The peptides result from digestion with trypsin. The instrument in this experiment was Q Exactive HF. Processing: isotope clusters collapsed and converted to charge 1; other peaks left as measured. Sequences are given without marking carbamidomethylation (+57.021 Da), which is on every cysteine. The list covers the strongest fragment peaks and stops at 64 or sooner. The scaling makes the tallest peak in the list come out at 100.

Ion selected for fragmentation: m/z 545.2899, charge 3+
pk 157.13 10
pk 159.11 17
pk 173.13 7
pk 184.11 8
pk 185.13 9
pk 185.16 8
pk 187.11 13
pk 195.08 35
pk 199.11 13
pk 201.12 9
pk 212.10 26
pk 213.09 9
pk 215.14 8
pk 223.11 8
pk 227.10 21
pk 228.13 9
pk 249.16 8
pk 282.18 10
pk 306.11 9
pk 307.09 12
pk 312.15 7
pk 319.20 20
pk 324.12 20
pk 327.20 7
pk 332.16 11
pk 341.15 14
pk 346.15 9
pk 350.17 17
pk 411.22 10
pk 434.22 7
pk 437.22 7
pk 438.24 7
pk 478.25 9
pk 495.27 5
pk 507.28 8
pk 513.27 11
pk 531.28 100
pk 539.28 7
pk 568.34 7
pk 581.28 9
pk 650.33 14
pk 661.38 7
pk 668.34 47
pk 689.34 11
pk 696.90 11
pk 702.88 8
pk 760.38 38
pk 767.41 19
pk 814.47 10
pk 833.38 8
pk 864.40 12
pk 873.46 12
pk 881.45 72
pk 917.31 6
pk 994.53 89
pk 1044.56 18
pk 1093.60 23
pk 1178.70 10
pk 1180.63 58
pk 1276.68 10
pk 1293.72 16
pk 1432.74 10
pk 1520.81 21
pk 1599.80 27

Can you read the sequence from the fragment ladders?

Precursor: m/z 545.2899; charge: 3+; neutral mass: 1632.848 Da.

Reading from the C-terminal end, the y series starts at water plus a proton (19.018):
y(n) 319.20: +300.18 = residues left unassigned
y(n) 434.22: +115.02 = D
y(n) 531.28: +97.06 = P
y(n) 668.34: +137.06 = H
y(n) 767.41: +99.07 = V
y(n) 881.45: +114.04 = N
y(n) 994.53: +113.08 = L/I
y(n) 1093.60: +99.07 = V
y(n) 1180.63: +87.03 = S
y(n) 1293.72: +113.09 = L/I
From the end of the y ladder to the whole peptide (MH+): 340.14 = residues left unassigned

b series, read from the N-terminus, beginning at a proton (1.007):
b2 212.10: +211.09 = perhaps N + P (order unknown)
b3 341.15: +129.05 = E

These singly charged ions give only part of the sequence: <gap 211.09>ELSVLNVHPD<gap 300.18>. Any L could be I.

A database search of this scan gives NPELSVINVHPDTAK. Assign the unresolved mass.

NP accounts for the 211.09 gap (calc. 211.096).
TAK accounts for the 300.18 gap (calc. 300.180).
Its calculated mass is 1632.847 Da, and the precursor gives 1632.848.

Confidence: 0.99
Assignments:
159.11 internal SV-28
184.11 a2
187.11 internal SV
195.08 b2-17
199.11 internal PE-28
201.12 y2-17
212.10 b2
213.09 internal PD
227.10 internal PE
228.13 internal IN
319.20 y3
324.12 b3-17
327.20 internal VIN
341.15 b3
434.22 y4
513.27 y5-18
531.28 y5
650.33 y6-18
668.34 y6
702.88 y13-18^2
767.41 y7
881.45 y8
994.53 y9
1093.60 y10
1180.63 y11
1276.68 y12-17
1293.72 y12